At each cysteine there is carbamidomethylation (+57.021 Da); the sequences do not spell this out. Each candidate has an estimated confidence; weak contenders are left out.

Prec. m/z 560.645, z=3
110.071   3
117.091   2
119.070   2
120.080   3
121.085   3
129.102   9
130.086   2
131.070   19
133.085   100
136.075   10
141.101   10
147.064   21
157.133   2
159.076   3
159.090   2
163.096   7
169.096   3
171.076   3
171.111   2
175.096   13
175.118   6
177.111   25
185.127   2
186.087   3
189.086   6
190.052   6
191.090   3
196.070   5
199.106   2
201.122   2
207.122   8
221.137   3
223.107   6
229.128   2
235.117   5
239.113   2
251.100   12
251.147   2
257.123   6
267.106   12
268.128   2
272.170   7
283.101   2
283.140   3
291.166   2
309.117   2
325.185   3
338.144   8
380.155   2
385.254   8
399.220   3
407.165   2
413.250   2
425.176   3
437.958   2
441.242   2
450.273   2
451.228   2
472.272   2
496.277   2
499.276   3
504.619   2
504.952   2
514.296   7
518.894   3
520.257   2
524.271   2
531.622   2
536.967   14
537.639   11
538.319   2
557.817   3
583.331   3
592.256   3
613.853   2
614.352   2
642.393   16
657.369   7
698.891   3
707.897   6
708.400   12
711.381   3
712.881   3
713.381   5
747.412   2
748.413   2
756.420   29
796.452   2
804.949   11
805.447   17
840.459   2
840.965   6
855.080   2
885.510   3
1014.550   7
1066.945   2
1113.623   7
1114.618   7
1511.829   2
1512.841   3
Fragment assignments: 141.101 (a(2)) | 169.096 (b(2)) | 175.118 (y(1)) | 272.170 (y(2)) | 385.254 (y(3)) | 399.220 (int PTSL) | 496.277 (y(4)-H2O) | 504.619 (y(13)^3) | 504.952 (y(13)^3 M+1) | 514.296 (y(4)) | 536.967 (y(14)^3) | 613.853 (y(10)^2) | 614.352 (y(10)^2 M+1) | 642.393 (y(5)) | 657.369 (y(11)^2) | 698.891 (y(12)-H2O^2) | 707.897 (y(12)^2) | 747.412 (y(13)-H2O^2) | 756.420 (y(13)^2) | 804.949 (y(14)^2) | 805.447 (y(14)^2 M+1) | 840.459 (precursor^2) | 885.510 (y(7)) | 1014.550 (y(8)) | 1113.623 (y(9)) | 1114.618 (y(9) M+1) | 1511.829 (y(13)) | 1512.841 (y(13) M+1)
Top candidate: APPTSLVEKDKELPR
Estimated probability: 99%
Mods: none; Molecular formula: C74H126N20O24; Matched intensity: 31%; Cleavages seen: 13 of 14; Order not fixed by the main ion series: K9-D10

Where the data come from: The origin of the sample is Homo sapiens. Acquired with HCD fragmentation.